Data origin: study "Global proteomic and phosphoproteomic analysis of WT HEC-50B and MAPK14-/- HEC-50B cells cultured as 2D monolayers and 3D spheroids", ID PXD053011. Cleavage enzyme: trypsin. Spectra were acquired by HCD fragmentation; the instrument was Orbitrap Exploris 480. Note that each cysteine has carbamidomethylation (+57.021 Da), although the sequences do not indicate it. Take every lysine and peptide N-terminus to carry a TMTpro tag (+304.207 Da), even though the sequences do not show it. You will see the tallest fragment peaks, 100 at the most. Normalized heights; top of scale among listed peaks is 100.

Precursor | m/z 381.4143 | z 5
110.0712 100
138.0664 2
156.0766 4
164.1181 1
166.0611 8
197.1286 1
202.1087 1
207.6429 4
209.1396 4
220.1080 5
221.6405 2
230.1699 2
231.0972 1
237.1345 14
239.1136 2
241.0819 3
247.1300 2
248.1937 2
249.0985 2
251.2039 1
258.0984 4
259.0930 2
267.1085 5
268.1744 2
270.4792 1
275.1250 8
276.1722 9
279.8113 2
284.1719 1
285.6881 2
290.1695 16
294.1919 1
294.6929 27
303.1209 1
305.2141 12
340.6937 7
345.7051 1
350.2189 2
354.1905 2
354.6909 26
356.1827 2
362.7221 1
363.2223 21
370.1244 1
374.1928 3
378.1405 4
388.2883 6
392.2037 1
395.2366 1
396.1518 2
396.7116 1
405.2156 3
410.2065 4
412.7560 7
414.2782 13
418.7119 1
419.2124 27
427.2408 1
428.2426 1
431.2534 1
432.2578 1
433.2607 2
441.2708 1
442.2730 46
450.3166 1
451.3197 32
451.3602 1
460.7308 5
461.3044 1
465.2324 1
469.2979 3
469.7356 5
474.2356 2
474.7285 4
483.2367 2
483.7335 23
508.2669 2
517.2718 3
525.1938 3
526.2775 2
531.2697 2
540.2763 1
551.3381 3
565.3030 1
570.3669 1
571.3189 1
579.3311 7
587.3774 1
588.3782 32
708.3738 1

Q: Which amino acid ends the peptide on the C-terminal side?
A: Lysine, i.e. K.

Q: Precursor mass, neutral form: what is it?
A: The neutral mass is 1902.035 Da, from (m/z − 1.00728) × 5.

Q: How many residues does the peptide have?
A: Peptide length = 10 residues.

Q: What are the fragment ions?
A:
451.3197  y(1)
588.3782  y(2)
294.6929  y(2)^2
363.2223  y(3)^2
412.7560  y(4)^2
469.2979  y(5)^2
442.2730  b(1)
221.6405  b(1)^2
579.3311  b(2)
290.1695  b(2)^2
708.3738  b(3)
354.6909  b(3)^2
419.2124  b(4)^2
279.8113  b(4)^3
483.7335  b(5)^2
540.2763  b(6)^2
570.3669  y(2)-H2O
410.2065  b(4)-H2O^2
474.7285  b(5)-H2O^2
531.2697  b(6)-H2O^2
414.2782  a(1)
551.3381  a(2)
209.1396  int(VH-CO)
231.0972  int(EE-CO)
237.1345  int(VH)
239.1136  int(HE-CO)
241.0819  int(EE-H2O)
247.1300  int(HH-CO)
249.0985  int(HE-H2O)
259.0930  int(EE)
267.1085  int(HE)
275.1250  int(HH)
350.2189  int(IVH)
374.1928  int(VHH)
378.1405  int(HEE-H2O)
396.1518  int(HEE)
525.1938  int(HEEE)
110.0712  immonium H
305.2141  tag ion

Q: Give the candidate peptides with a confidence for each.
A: HHEEEIVHHK
Confidence: 0.99